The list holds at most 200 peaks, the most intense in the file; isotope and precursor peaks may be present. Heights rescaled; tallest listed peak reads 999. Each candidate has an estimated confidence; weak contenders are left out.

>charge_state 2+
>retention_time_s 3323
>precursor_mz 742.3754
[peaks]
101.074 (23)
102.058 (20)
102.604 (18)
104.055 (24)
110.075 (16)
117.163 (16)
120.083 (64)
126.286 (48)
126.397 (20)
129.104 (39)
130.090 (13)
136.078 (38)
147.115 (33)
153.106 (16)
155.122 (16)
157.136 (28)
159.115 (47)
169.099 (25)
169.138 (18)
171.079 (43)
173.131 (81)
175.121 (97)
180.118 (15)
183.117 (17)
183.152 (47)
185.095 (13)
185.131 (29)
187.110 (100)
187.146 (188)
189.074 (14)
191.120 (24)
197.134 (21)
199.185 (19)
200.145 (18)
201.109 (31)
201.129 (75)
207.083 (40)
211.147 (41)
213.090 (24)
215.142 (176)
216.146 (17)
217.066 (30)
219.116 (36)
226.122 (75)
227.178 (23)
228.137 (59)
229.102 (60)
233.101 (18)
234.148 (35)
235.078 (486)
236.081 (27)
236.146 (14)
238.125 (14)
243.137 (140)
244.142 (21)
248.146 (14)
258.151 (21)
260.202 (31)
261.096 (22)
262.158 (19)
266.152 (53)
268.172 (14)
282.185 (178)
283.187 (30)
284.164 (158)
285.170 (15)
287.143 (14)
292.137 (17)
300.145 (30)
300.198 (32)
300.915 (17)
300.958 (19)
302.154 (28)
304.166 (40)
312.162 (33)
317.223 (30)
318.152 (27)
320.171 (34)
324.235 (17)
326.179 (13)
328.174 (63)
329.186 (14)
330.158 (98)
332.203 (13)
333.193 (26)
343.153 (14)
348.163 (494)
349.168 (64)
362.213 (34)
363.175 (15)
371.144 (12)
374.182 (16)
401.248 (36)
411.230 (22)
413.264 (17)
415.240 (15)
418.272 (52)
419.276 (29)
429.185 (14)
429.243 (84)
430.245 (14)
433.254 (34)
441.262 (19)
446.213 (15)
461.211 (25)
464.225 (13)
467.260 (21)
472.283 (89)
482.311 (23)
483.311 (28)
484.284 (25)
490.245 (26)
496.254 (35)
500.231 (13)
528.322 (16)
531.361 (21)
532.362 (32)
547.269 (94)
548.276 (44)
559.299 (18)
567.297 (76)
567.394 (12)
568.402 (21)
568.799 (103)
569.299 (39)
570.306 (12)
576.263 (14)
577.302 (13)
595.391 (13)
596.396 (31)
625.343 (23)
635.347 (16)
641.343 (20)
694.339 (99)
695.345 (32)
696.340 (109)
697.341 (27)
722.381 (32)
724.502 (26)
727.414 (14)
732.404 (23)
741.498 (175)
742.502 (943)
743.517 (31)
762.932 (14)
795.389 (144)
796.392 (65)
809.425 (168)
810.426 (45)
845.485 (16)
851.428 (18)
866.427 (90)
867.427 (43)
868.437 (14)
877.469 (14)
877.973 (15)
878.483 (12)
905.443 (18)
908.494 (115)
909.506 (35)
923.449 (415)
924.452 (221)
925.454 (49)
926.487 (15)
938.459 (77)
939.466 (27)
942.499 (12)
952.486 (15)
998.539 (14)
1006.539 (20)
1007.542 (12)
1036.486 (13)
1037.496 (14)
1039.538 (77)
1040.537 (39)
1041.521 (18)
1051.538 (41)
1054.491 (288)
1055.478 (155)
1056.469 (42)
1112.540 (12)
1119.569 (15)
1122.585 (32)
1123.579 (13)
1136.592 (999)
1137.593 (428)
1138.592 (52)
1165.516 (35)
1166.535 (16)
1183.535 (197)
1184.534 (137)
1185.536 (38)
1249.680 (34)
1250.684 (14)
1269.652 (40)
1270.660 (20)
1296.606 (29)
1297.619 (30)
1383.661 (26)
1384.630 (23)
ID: M[+15.9949]SLPMVIEAYASR
Confidence: 99%
Modified residues: oxidation on M1
Chemical formula: C64H106N16O20S2
Theoretical neutral mass: 1482.7211 Da
Explained intensity: 35%
Backbone bonds with an ion: 10 of 12
Protein: PTS system mannose-specific EIIAB component (RAK27_14615, A0AAW9JTM5)
Location: 93-105
Precursor neutral mass: 1482.736 Da
Peptide ends: one end was not made by the enzyme
Order taken from the database: M1-S2, A11-S12
Interpreted peaks:
  104.055 imm M
  136.078 imm Y
  171.079 b2-CH4SO
  175.121 y1
  207.083 a2
  217.066 b2-H2O
  235.078 b2
  236.081 b2 isotope
  244.142 y2-H2O
  284.164 b3-CH4SO
  285.170 b3-CH4SO isotope
  320.171 a3
  328.174 PMV internal
  333.193 y3
  348.163 b3
  349.168 b3 isotope
  441.262 LPMV internal
  496.254 y4
  567.297 y5
  568.799 y10++
  569.299 y10++ isotope
  570.306 PMVIE internal
  576.263 b5
  625.343 y11++
  641.343 PMVIEA internal
  696.340 y6
  697.341 y6 isotope
  809.425 y7
  810.426 y7 isotope
  908.494 y8
  1039.538 y9
  1040.537 y9 isotope
  1119.569 y10-NH3
  1136.592 y10
  1137.593 y10 isotope
  1138.592 y10 2nd isotope
  1249.680 y11
  1250.684 y11 isotope

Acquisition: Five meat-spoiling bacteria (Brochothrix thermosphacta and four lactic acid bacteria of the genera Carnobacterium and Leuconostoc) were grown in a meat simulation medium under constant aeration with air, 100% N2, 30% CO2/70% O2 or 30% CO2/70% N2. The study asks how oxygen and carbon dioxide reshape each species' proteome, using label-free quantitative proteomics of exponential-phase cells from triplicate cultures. Recorded for this sample: material: bacterial cells; medium: meat simulation medium; time: exponential growth phase. Proteins were subjected to digestion with trypsin. Fragmentation by HCD; spectra measured on Q Exactive HF-X.